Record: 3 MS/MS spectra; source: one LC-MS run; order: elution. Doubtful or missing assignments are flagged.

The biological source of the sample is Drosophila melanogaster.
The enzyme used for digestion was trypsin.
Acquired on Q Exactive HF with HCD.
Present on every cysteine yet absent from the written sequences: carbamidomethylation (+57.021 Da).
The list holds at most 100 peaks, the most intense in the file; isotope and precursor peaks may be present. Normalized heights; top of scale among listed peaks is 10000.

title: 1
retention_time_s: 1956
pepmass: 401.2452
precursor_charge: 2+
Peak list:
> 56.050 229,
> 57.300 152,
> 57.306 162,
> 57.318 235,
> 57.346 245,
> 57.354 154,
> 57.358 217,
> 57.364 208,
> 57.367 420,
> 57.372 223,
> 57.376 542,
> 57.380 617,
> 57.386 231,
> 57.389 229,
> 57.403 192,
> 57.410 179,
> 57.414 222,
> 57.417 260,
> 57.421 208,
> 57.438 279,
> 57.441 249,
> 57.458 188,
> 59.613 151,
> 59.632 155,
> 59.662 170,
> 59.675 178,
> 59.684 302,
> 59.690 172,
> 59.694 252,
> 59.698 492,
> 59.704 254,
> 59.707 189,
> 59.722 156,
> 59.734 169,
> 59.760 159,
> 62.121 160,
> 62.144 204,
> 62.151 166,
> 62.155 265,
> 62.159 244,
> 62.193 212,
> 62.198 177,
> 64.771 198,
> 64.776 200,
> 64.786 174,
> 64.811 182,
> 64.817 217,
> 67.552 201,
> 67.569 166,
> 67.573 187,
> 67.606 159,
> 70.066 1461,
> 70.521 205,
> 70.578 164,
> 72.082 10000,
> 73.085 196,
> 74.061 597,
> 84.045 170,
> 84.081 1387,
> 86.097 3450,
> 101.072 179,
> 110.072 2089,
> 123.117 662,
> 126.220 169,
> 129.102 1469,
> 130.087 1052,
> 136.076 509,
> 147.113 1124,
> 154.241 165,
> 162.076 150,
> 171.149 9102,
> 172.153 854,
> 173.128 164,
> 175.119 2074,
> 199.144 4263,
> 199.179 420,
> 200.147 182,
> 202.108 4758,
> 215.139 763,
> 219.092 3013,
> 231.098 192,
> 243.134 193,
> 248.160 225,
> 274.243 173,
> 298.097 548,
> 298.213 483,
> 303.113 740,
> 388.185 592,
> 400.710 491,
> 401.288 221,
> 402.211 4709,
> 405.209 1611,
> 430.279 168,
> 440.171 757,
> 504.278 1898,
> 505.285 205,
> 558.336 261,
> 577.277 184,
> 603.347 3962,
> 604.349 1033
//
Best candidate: VVVVTER
Probability: 80%
Identified fragments: 72.082: imm. V, 171.149: a2, 199.144: b2, 603.347: y5, 175.119: y1, 504.278: y4, 405.209: y3, 604.349: y5 isotope, 172.153: a2 isotope, 74.061: imm. T, 388.185: y3-NH3, 298.213: b3, 505.285: y4 isotope, 73.085: imm. V isotope, 231.098: internal TE, 200.147: b2 isotope, 84.045: imm. E-H2O

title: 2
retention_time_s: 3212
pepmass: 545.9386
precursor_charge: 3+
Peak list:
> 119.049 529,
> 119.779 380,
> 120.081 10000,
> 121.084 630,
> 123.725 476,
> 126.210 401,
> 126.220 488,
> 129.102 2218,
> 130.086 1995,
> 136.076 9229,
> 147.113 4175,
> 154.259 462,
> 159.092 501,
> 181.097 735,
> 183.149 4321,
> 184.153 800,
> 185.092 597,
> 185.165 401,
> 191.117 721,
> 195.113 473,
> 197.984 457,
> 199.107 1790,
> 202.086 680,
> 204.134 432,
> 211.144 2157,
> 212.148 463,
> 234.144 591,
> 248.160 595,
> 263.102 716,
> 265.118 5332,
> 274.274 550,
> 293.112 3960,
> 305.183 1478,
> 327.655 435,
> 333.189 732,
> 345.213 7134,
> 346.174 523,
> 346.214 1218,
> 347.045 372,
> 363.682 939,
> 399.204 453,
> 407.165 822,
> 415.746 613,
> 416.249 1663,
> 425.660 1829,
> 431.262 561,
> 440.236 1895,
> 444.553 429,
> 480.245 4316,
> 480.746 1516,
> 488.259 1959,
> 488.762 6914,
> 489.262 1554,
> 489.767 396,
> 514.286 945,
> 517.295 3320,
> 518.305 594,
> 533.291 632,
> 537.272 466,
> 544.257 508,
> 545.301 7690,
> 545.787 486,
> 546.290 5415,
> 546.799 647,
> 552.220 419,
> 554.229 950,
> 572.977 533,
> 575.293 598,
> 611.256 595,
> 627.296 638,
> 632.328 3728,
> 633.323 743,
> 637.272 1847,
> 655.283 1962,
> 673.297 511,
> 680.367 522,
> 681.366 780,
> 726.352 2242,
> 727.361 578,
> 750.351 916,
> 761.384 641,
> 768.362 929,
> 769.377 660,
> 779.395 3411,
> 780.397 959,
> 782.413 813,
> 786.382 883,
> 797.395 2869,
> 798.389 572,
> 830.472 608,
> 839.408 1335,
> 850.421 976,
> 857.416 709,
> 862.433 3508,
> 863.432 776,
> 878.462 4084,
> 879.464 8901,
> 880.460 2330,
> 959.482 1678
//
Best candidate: EGTHFTIAFDTAPTK
Probability: 99%
Identified fragments: 120.081: imm. F, 345.213: y3, 147.113: y1, 632.328: y6, 779.395: y7, 517.295: y5, 129.102: y1-H2O, 130.086: y1-NH3, 655.283: b6-H2O, 416.249: y4, 839.408: b8-H2O, 346.214: y3 isotope, 850.421: y8, 780.397: y7 isotope, 554.229: b5-H2O, 768.362: b7-H2O, 786.382: b7, 407.165: b4-H2O, 857.416: b8, 761.384: y7-H2O, 121.084: imm. F isotope, 248.160: y2, 673.297: b6

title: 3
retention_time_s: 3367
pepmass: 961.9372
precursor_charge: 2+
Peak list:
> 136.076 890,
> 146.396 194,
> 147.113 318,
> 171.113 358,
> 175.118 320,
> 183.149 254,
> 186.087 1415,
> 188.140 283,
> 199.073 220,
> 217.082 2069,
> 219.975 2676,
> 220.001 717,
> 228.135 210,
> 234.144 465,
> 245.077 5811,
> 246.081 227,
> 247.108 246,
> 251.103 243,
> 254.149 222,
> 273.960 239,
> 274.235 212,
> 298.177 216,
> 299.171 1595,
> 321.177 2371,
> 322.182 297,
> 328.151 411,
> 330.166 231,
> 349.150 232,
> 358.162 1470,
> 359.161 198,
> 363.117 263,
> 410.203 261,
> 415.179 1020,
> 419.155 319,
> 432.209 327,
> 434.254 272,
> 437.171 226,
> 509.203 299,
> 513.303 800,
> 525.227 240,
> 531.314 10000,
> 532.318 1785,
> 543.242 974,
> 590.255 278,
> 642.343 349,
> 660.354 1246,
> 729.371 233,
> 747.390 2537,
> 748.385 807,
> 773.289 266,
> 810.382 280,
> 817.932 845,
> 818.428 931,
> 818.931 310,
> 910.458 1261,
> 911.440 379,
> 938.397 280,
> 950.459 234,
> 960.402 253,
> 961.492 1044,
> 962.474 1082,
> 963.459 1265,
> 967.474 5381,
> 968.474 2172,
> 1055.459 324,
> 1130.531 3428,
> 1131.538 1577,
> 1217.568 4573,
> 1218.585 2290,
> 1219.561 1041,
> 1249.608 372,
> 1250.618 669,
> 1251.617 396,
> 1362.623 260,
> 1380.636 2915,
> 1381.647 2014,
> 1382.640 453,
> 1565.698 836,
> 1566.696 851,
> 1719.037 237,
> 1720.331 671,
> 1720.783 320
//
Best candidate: DELGQYSYGYSEPLSSK
Probability: 99%
Identified fragments: 531.314: y5, 245.077: b2, 967.474: y9, 1217.568: y11, 1130.531: y10, 1380.636: y12, 747.390: y7, 321.177: y3, 968.474: y9 isotope, 217.082: a2, 1381.647: y12 isotope, 532.318: y5 isotope, 299.171: internal LGQ, 1131.538: y10 isotope, 358.162: b3, 186.087: internal GQ, 910.458: y8, 660.354: y6, 415.179: b4, 543.242: b5, 136.076: imm. Y, 1566.696: y14 isotope, 1565.698: y14, 513.303: y5-H2O, 234.144: y2, 1382.640: y12 2nd isotope, 171.113: internal LG, 642.343: y6-H2O, 147.113: y1, 322.182: y3 isotope, 938.397: b8-H2O, 434.254: y4, 1362.623: y12-H2O, 251.103: internal YS, 525.227: b5-H2O, 950.459: y9-NH3, 729.371: y7-H2O, 349.150: internal GQY, 330.166: a3, 246.081: b2 isotope, 298.177: internal PLS, 359.161: b3 isotope